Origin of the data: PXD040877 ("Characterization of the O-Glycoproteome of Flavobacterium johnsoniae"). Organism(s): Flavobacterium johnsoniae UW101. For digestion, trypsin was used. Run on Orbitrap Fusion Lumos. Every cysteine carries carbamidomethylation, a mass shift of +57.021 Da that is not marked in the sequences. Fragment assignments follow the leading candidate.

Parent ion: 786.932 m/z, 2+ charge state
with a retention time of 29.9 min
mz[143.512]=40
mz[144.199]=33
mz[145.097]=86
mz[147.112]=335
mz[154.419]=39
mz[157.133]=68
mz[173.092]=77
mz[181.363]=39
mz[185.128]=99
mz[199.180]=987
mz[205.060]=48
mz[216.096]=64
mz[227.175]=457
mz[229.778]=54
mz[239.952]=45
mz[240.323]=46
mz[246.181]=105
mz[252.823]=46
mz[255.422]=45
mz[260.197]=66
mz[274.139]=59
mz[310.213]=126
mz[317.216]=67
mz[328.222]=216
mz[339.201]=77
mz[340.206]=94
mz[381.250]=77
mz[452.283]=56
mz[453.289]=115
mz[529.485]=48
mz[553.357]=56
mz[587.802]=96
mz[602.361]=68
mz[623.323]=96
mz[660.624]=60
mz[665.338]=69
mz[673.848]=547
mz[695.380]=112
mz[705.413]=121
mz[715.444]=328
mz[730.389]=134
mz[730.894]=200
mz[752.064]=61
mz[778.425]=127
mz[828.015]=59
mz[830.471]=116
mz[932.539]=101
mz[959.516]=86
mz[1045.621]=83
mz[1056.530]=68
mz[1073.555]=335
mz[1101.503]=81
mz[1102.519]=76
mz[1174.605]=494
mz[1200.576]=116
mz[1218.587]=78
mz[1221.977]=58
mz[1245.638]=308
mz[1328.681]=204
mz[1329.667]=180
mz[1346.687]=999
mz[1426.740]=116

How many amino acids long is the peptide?
Peptide length = 14 residues.

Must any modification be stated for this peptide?
No modification to report.

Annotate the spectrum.
y1 147.11, y2 246.18, y3 317.22, y5 602.36, y6 715.44, y7 830.47, y8 959.52, y9 1073.56, y10 1174.61, y10 2+ 587.80, y11 1245.64, y11 2+ 623.32, y12 1346.69, y12 2+ 673.85, y13 2+ 730.39, b2 227.18, b3 328.22, b13 1426.74, y9-NH3 1056.53, y12-H2O 1328.68, y12-NH3 1329.67, y12-NH3 2+ 665.34, b3-H2O 310.21, b4-H2O 381.25, a2 199.18, precursor-NH3 2+ 778.43, int. TA-CO 145.10, int. TA 173.09, int. TN 216.10, int. TAT 274.14, y13 2+ isotope 730.89

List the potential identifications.
IITATNEDLREAVK
Assignment confidence: 99%

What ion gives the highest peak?
m/z 1346.687 corresponds to y12, i.e. the last 12 residues (TATNEDLREAVK), charge 1+.

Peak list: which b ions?
b2, b3 and b13.

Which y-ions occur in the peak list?
y1, y2, y3, y5, y6, y7, y8, y9, y10, y11, y12 and y13.

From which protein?
Two component, sigma54 specific, transcriptional regulator, Fis family (Fjoh_0638, A5FM99), residues 284 to 297.